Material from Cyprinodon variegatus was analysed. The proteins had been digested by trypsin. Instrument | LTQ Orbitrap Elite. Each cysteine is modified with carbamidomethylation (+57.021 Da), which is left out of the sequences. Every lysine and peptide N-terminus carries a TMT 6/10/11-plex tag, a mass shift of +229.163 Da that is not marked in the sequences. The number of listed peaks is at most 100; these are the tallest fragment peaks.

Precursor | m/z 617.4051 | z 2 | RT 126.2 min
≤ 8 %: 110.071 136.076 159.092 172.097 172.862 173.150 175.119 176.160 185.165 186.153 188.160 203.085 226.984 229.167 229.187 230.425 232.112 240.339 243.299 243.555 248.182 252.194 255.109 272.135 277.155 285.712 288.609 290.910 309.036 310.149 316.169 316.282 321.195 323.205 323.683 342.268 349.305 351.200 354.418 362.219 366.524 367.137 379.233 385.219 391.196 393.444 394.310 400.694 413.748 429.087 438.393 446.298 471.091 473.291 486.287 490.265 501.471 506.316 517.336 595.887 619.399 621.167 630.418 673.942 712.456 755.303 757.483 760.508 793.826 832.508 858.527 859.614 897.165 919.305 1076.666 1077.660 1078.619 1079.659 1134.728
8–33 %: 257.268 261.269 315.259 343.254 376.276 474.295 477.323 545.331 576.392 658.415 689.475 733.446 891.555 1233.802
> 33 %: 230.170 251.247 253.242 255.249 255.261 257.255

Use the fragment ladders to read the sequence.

The precursor ion (m/z 617.4051, charge 2+) has a neutral mass of 1232.796 Da.

The y series is read from the C-terminus and starts from water plus a proton (19.018):
y1 376.276: +357.258 = K(+229.16)
y2 477.323: +101.047 = T
y3 576.392: +99.069 = V
y4 689.475: +113.083 = L/I
y5 760.508: +71.033 = A
y6 891.555: +131.047 = M
From the last y ion to the intact peptide (MH+): 342.25 = L/I with the terminal +229.16

b series, read from the N-terminus, starting from a proton (1.007):
b1 343.254: +342.247 = L/I with the terminal +229.16
b2 474.295: +131.041 = M
b3 545.331: +71.036 = A
b4 658.415: +113.084 = L/I
b5 757.483: +99.068 = V
b6 858.527: +101.044 = T
The gap from the last b ion to the whole peptide (MH+, less water) is 357.27, which corresponds to K(+229.16)

The peptide that matches is IMALVTK, with a calculated mass of 1232.793 Da. The masses do not tell L from I, so that choice is not read from the ladders.

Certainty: 95%
Explained peaks:
230.17,cleaved tag
315.26,a1
316.17,internal MAL
343.25,b1
376.28,y1
446.30,a2
474.30,b2
477.32,y2
517.34,a3
545.33,b3
576.39,y3
630.42,a4
658.42,b4
689.48,y4
757.48,b5
760.51,y5
858.53,b6
891.56,y6
1233.80,prec